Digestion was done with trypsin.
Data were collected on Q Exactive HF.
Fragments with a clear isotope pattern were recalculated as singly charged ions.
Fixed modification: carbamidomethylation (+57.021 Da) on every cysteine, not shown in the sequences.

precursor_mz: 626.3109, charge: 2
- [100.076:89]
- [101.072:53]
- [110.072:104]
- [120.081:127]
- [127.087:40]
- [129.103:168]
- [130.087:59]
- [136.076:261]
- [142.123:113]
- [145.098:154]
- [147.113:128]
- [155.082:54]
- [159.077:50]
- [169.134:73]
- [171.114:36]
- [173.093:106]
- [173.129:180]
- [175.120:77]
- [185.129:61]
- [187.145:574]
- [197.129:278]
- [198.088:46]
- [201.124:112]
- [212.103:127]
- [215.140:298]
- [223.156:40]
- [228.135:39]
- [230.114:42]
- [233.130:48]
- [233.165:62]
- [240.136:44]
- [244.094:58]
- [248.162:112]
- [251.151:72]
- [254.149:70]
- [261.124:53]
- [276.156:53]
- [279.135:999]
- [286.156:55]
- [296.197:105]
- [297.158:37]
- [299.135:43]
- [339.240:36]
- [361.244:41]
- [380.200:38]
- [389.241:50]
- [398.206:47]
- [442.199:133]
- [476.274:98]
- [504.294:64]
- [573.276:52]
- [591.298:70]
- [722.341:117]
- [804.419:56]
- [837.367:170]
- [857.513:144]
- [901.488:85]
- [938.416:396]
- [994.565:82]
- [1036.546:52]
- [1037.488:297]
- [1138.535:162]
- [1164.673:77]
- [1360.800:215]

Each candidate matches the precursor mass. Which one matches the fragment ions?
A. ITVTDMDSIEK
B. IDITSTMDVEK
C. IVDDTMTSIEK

It is A, ITVTDMDSIEK.

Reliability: confident, 99%
Marked peaks: [(129.103, "y1-H2O"), (130.087, "y1-NH3"), (147.113, "y1"), (187.145, "a2"), (197.129, "b2-H2O"), (215.140, "b2"), (276.156, "y2"), (296.197, "b3-H2O"), (389.241, "y3"), (476.274, "y4"), (591.298, "y5"), (722.341, "y6"), (837.367, "y7"), (938.416, "y8"), (1037.488, "y9"), (1138.535, "y10")]